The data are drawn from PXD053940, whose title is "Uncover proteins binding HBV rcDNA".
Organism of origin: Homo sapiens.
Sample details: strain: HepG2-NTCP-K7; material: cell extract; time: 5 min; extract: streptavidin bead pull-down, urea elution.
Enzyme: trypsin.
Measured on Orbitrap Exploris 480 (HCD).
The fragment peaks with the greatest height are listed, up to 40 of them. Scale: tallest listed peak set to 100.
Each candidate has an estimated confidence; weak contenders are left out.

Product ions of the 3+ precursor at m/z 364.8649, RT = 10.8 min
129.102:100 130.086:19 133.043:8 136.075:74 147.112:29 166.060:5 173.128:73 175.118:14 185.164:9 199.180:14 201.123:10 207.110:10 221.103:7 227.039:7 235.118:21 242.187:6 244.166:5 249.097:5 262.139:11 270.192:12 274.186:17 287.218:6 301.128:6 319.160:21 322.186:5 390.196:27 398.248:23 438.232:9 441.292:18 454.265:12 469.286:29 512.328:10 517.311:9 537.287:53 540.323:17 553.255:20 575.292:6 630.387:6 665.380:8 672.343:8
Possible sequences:
- RLQAAYAGDK - 99%
Modifications: none | Molecular formula: C47H77N15O15 | Calculated mass: 1091.5724 Da | Mass error: +0.5 ppm | Intensity explained: 54% | Backbone bonds with an ion: 8 of 9 | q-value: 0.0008 | Protein: Spectrin beta chain, non-erythrocytic 1 (SPTBN1, Q01082) | Protein positions: 1869-1878 | Protein's organism: Homo sapiens | Measured neutral mass: 1091.573 Da | Termini: one end was not made by the enzyme | Order not shown by the fragments: R1-L2
Fragment ions: 129.102 = y1-H2O | 130.086 = y1-NH3 | 136.075 = Imm-Y | 147.112 = y1 | 262.139 = y2 | 270.192 = b2 | 319.160 = y3 | 390.196 = y4 | 398.248 = b3 | 441.292 = a4 | 469.286 = b4 | 512.328 = a5 | 540.323 = b5 | 553.255 = y5